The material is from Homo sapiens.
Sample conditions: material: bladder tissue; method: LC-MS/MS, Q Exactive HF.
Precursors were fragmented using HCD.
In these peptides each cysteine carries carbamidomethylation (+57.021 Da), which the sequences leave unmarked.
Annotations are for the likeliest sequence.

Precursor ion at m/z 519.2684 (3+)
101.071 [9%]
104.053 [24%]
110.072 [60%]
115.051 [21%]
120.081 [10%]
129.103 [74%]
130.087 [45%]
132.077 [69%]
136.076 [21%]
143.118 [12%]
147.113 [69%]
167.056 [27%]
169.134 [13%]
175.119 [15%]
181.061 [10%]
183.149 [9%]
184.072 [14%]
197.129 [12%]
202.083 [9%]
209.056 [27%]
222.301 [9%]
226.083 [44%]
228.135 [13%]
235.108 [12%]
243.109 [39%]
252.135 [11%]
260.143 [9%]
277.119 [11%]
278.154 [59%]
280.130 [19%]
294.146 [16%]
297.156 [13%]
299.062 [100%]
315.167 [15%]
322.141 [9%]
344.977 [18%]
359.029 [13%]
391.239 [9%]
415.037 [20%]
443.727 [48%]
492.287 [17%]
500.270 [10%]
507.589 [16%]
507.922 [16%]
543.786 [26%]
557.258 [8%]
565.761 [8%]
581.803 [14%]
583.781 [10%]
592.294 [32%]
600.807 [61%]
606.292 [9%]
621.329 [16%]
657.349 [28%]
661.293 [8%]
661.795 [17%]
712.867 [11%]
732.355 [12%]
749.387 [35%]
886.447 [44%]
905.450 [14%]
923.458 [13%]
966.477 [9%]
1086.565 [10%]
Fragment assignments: 147.113 = y1 | 278.154 = y2 | 391.239 = y3 | 492.287 = y4 | 621.329 = y5 | 749.387 = y6 | 886.447 = y7 | 443.727 = y7²⁺ | 500.270 = y8²⁺ | 1086.565 = y9 | 543.786 = y9²⁺ | 600.807 = y10²⁺ | 657.349 = y11²⁺ | 243.109 = b2 | 129.103 = y1-H2O | 130.087 = y1-NH3 | 260.143 = y2-H2O | 732.355 = y6-NH3 | 592.294 = y10-NH3²⁺ | 712.867 = y12-NH3²⁺ | 226.083 = b2-NH3 | 184.072 = internal-NS-H2O | 202.083 = internal-NS | 228.135 = internal-LN | 297.156 = internal-LNS-H2O | 315.167 = internal-LNS | 101.071 = Q immonium | 104.053 = M immonium | 110.072 = H immonium
Proposed sequence: NQLNSLHQETIMK
Reliability: secure
Elemental formula: C65H110N20O22S | Calculated monoisotopic mass: 1554.7824 Da | Precursor mass error: +0.6 ppm | Explained intensity: 58% | Organism: Homo sapiens | Measured neutral mass: 1554.783 Da | Order not fixed by the main ion series: N1-Q2